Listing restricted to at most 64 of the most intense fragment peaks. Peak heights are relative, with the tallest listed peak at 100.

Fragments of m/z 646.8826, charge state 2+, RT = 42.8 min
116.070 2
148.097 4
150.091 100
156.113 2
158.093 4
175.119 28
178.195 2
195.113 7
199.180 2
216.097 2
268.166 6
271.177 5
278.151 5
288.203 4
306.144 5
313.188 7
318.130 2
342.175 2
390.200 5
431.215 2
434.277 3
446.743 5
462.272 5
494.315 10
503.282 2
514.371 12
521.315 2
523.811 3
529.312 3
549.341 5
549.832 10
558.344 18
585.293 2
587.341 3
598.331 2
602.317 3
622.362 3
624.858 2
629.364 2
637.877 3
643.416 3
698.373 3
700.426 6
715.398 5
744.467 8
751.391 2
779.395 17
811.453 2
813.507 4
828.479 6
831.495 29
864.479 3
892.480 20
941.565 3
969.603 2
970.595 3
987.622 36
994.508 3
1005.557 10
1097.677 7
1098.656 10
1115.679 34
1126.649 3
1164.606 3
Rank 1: YQK(+42.05)STELLIR (confidence 65%)
Neutral mass: 1291.751 Da
Peak labels:
mz,ion
175.119,y1
288.203,y2
514.371,y4
643.416,y5
744.467,y6
831.495,y7
462.272,b3
779.395,b6
390.200,b6²⁺
892.480,b7
446.743,b7²⁺
1005.557,b8
503.282,b8²⁺
158.093,y1-NH3
271.177,y2-NH3
434.277,a3
864.479,a7
637.877,parent-H2O²⁺
318.130,int(STE)
431.215,int(STEL)

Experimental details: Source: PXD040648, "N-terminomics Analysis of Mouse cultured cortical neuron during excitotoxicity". This sample is of Mus musculus origin. The study asks which neuronal proteins are proteolytically processed during glutamate-induced excitotoxicity, using N-terminomics (TAILS) on cultured mouse cortical neurons. Untreated neurons and neurons treated with 100 µM glutamate, with or without 20 µM calpeptin, for 30 or 240 min were differentially dimethyl-labelled and combined 1:1, in three biological replicates. These runs appear to be fractions of a calpeptin plus glutamate, 240 min, replicate 3 mix. Recorded for this sample: strain: C57BL/6; material: primary cortical neurons (embryonic, 7 days in vitro); medium: neurobasal medium with B27; extract: N-terminal peptide enrichment (TAILS); fraction: fraction 1. The proteins were cleaved with trypsin. Data were collected with HCD fragmentation on LTQ Orbitrap.